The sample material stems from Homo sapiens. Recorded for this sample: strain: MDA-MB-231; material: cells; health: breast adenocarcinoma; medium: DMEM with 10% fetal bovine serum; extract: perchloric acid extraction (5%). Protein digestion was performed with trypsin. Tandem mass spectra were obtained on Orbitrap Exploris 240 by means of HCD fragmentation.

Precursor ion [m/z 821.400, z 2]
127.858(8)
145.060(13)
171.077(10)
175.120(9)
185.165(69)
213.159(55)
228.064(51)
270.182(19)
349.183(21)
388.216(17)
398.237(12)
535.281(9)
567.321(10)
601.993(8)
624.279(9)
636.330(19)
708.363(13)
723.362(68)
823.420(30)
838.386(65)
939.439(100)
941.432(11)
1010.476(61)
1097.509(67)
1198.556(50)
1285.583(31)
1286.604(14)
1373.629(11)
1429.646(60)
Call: VLGSSTSATN(deam)STSVSSR (confidence 99%)
Chemical formula: C64H112N20O30 | Intensity explained: 78% | Cleavages seen: 13 of 16 | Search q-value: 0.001 | Measured neutral mass: 1640.785 Da | Order not shown by the fragments: V1-L2, S13-V14
Assigned peaks: 145.060 is GS internal | 175.120 is y1 | 185.165 is a2 | 213.159 is b2 | 270.182 is b3 | 349.183 is y3 | 535.281 is y5 | 636.330 is y6 | 723.362 is y7 | 838.386 is y8 | 939.439 is y9 | 1010.476 is y10 | 1097.509 is y11 | 1198.556 is y12 | 1285.583 is y13 | 1429.646 is y15